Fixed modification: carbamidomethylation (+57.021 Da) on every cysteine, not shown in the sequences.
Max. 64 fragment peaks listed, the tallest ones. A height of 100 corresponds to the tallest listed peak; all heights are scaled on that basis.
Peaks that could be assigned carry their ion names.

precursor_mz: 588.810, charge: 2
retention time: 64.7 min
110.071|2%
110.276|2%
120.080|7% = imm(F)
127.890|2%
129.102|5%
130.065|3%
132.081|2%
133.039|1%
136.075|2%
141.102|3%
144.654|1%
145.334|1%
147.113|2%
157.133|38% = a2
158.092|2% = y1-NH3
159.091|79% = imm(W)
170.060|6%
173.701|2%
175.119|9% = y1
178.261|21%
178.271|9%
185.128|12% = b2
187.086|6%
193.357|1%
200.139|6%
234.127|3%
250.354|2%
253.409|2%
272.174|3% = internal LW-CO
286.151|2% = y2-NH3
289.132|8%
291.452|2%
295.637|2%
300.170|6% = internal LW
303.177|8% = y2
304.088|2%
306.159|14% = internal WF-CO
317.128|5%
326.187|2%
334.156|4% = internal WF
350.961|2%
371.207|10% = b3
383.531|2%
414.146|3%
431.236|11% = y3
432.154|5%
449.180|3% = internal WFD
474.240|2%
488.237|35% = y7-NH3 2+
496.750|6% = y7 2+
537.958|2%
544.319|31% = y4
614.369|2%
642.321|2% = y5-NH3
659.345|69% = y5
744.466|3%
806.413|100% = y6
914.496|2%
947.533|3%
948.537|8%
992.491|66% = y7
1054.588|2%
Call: ALWFDLQQR
Confidence in the match: very high, 99%
Formula: C55H81N15O14
Share of listed intensity explained: 79%
Protein: N-terminal EF-hand calcium-binding protein 2 (NECAB2, A0A2I3LJM5)
Protein positions: 266-274
Measured neutral mass: 1175.605 Da

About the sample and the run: Experimental condition: organism: Papio (baboon). Protease: trypsin. Data were collected with HCD fragmentation on Orbitrap Fusion Lumos.